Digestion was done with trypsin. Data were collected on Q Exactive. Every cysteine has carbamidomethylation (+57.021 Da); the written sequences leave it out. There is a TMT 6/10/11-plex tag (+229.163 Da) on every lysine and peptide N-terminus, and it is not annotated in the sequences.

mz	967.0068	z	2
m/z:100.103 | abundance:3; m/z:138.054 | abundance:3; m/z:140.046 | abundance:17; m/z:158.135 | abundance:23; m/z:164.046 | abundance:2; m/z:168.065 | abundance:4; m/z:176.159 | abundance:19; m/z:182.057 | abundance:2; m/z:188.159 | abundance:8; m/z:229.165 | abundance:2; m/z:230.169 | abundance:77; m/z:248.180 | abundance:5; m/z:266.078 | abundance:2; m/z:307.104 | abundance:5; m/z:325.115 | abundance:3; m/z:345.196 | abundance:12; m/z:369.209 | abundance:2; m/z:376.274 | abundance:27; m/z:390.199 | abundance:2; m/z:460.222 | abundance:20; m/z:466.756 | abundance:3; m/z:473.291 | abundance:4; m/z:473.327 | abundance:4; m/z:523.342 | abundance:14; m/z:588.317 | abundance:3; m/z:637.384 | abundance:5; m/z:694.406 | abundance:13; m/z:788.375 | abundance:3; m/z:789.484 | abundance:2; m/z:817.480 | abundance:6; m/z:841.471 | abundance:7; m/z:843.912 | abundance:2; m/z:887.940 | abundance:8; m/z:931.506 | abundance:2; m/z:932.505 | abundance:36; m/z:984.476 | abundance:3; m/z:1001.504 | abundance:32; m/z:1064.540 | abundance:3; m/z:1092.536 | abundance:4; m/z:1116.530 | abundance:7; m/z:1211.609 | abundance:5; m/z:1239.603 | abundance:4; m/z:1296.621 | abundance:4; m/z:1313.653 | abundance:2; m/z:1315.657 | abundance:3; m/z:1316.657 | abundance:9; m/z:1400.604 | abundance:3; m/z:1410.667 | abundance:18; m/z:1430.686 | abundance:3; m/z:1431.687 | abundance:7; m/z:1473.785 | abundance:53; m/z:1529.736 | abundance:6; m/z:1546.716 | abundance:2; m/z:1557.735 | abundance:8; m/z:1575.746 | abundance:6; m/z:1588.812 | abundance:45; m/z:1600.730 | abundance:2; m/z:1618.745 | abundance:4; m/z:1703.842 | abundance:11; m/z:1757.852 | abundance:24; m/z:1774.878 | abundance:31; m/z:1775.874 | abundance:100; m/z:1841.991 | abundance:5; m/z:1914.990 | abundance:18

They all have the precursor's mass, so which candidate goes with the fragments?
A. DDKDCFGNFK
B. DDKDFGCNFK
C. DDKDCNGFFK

Choose A, DDKDCFGNFK.

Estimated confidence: almost certain
Peak annotations: 230.169 tag ion; 345.196 b1; 376.274 y1; 460.222 b2; 473.291 internal-DK; 523.342 y2; 588.317 internal-DKD; 637.384 y3; 694.406 y4; 789.484 a3; 817.480 b3; 841.471 y5; 932.505 b4; 984.476 y6-NH3; 1001.504 y6; 1064.540 a5; 1092.536 b5; 1116.530 y7; 1211.609 a6; 1239.603 b6; 1296.621 b7; 1410.667 b8; 1473.785 y8; 1529.736 a9; 1557.735 b9; 1588.812 y9